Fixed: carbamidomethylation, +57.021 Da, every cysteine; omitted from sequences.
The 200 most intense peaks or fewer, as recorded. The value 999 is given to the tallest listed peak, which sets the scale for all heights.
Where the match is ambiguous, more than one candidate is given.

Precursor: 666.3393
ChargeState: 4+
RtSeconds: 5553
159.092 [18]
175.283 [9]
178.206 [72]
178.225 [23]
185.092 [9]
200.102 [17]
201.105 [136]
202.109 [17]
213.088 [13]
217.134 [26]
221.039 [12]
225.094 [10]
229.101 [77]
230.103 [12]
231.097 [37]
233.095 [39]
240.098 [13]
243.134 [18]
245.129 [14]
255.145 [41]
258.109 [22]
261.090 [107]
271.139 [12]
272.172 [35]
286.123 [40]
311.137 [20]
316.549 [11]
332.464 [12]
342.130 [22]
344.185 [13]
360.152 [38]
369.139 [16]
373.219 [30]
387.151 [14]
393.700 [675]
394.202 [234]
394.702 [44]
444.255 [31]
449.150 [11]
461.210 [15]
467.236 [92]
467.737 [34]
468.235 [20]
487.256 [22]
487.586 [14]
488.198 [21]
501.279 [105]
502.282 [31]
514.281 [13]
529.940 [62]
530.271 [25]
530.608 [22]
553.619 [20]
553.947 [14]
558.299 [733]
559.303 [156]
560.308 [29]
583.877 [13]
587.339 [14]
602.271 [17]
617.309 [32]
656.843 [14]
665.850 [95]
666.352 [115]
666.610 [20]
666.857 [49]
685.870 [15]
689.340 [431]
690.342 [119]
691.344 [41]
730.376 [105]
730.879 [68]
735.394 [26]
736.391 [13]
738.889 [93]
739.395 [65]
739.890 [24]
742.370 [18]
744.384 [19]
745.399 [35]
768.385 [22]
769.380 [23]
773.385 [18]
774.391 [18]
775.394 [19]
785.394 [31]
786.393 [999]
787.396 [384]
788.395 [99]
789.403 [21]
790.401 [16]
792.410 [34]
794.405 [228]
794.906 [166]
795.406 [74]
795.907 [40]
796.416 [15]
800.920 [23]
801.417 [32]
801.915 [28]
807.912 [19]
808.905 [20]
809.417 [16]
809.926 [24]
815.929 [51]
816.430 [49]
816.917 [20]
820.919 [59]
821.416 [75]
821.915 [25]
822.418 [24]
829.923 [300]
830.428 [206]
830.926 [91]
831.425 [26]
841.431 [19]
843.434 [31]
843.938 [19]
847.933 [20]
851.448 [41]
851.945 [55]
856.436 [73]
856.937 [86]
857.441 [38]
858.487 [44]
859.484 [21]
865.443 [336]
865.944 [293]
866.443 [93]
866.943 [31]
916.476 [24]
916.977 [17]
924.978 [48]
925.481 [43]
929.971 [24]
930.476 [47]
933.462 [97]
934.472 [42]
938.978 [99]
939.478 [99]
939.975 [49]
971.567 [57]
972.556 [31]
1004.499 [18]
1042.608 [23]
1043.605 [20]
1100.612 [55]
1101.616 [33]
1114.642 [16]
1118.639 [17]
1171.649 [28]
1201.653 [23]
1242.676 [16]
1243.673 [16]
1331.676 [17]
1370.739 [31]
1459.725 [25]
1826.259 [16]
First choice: MEVTRKLLETEEQAAFPMGGATPR
Posterior probability: 0.99
Chemical formula: C114H188N32O37S2 | Intensity explained: 82% | Source protein: Amine oxidase (AOC3, A0A1D5RHN2) | Taxon: Macaca mulatta | Neutral mass: 2661.328 Da | Order not shown by the fragments: M1-E2, V3-T4, P23-R24
Ion assignments: 272.172 y2+; 373.219 y3+; 444.255 y4+; 501.279 y5+; 558.299 y6+; 689.340 y7+; 786.393 y8+; 393.700 y8++; 933.462 y9+; 467.236 y9++; 1004.499 y10+; 801.417 y22+++; 261.090 b2+; 461.210 b4+; 617.309 b5+; 745.399 b6+; 858.487 b7+; 971.567 b8+; 1100.612 b9+; 1201.653 b10+; 730.376 b12++; 487.256 b12+++; 794.405 b13++; 529.940 b13+++; 829.923 b14++; 553.619 b14+++; 865.443 b15++; 938.978 b16++; 255.145 y2-NH3+; 271.139 y6-NH3++; 656.843 b11-H2O++; 785.394 b13-H2O++; 820.919 b14-H2O++; 821.416 b14-NH3++; 856.436 b15-H2O++; 856.937 b15-NH3++; 929.971 b16-H2O++; 233.095 a2+; 1331.676 precursor++; 200.102 internal QA; 201.105 internal PM-CO; 213.088 internal ET-H2O; 217.134 internal FP-CO; 229.101 internal PM; 231.097 internal ET; 240.098 internal EQ-H2O; 243.134 internal LE; 245.129 internal FP; 258.109 internal EQ; 286.123 internal PMG; 369.139 internal EEQ-H2O; 387.151 internal EEQ; 488.198 internal TEEQ; 202.109 internal PM-CO isotope; 230.103 internal PM isotope; 394.202 y8++ isotope; 394.702 y8++ 2nd isotope; 467.737 y9++ isotope; 468.235 y9++ 2nd isotope; 487.586 b12+++ isotope; 502.282 y5+ isotope; 530.271 b13+++ isotope; 530.608 b13+++ 2nd isotope; 559.303 y6+ isotope; 560.308 y6+ 2nd isotope; 690.342 y7+ isotope; 691.344 y7+ 2nd isotope; 730.879 b12++ isotope; 787.396 y8+ isotope; 788.395 y8+ 2nd isotope; 789.403 y8+ 3rd isotope; 794.906 b13++ isotope; 795.406 b13++ 2nd isotope; 795.907 b13++ 3rd isotope; 821.915 b14-NH3++ isotope; 822.418 b14-NH3++ 2nd isotope; 830.428 b14++ isotope; 830.926 b14++ 2nd isotope; 831.425 b14++ 3rd isotope; 857.441 b15-NH3++ isotope; 859.484 b7+ isotope; 865.944 b15++ isotope; 866.443 b15++ 2nd isotope; 866.943 b15++ 3rd isotope; 930.476 b16-H2O++ isotope; 934.472 y9+ isotope; 939.478 b16++ isotope; 939.975 b16++ 2nd isotope; 1101.616 b9+ isotope

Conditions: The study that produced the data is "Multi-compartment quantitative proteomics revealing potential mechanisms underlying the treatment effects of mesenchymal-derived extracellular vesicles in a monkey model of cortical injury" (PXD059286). Derived from Macaca mulatta. Sample conditions: material: depleted plasma; health: cortical injury of primary motor cortex; time: 14 days after injury (before second infusion). Proteins were cut into peptides with trypsin. MS/MS on Orbitrap Fusion Lumos, fragmentation by HCD.